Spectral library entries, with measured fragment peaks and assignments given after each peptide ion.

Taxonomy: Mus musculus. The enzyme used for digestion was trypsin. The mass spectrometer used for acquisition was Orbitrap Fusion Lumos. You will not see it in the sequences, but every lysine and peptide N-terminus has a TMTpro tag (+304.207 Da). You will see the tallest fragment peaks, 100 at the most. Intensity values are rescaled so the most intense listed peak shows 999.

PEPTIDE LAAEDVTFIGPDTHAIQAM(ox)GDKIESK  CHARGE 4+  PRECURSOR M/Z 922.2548
110.071 82 Imm-H
114.345 22
120.080 242 Imm-F
123.373 25
124.589 24
135.885 27
145.163 29
156.389 26
175.119 50
178.307 62
181.645 30
197.459 38
230.170 170
233.180 70
263.166 33
282.677 38
298.139 41
305.214 183 whole tag
323.224 57
387.151 44 internal-AAED
388.289 67
390.305 72 a_1
418.298 204 b_1
451.319 278 y_1
468.276 69
480.217 49
484.136 40
489.336 125 b_2
490.203 41
509.057 42
529.756 58
531.381 60
538.353 95 y_2
548.373 59
560.374 120 b_3
567.265 36
567.814 44
579.251 99
618.378 44
649.380 55 y_3-H2O
667.394 79 y_3
689.414 136 b_4
692.334 57
693.424 42
761.459 46
769.955 53 y_9-CH4SO^2+
776.421 47
780.479 48 y_4
789.423 42
795.422 47
797.436 106
801.950 49 y_9^2+
804.442 535 b_5
808.103 38 y_17^3+
833.506 62
834.485 74
886.963 70
891.438 43
903.512 189 b_6
906.501 106
958.541 55
978.524 43 b_16^2+
986.547 329 b_7-H2O
1004.558 342 b_7
1029.627 151
1031.639 57
1103.588 49
1133.615 139 b_8-H2O
1151.626 192 b_8
1156.297 52
1212.145 75
1212.781 154 y_5
1264.706 158 b_9
1321.726 58 b_10
1665.885 54
1667.931 69
1669.949 73
1670.923 123
1683.901 52
1686.857 91
1687.900 57
1780.008 119
1826.055 999
1844.004 511
1851.089 120 y_12-CH4SO
2358.284 83 y_17-CH4SO
3531.884 48
Estimated confidence: 0.99

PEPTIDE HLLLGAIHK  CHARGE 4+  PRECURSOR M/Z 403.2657
110.071 474 Imm-H
111.073 34 Imm-H M+1
120.081 14
156.077 38
157.133 11
166.061 17
171.113 58 internal-LG
171.138 88
175.119 22
178.134 15
197.128 13
199.180 96 internal-LL-CO
207.142 13
227.175 55 internal-LL
230.170 36
233.180 14
234.123 13
242.150 101 internal-LGA
248.193 22
251.150 30 internal-IH
251.204 12
277.680 11
284.171 11
284.197 64 internal-LLG
285.687 17
290.184 13
294.192 20
304.211 20
304.230 11
305.214 196 whole tag
323.225 27
323.909 14
327.239 54
334.187 11
351.213 16
355.233 46 internal-LLGA
359.216 12
375.285 12
379.209 29 internal-GAIH
388.288 55
398.283 11
413.274 14
414.278 601 a_1
427.242 13
441.270 37
442.273 999 b_1
450.316 18
451.319 405 y_1
455.296 12 b_6^2+
461.304 13
464.297 22
492.292 17
510.303 11
527.361 69 a_2
554.355 17
555.357 366 b_2
570.368 13 y_2-H2O
572.382 13
587.376 15
588.378 555 y_2
605.378 12
640.447 52 a_3
668.441 146 b_3
674.400 11
701.462 55 y_3
781.526 16 b_4
782.466 14
829.519 33 y_5
838.545 92 b_5
909.583 15 b_6
942.604 50 y_6
Estimated confidence: 0.99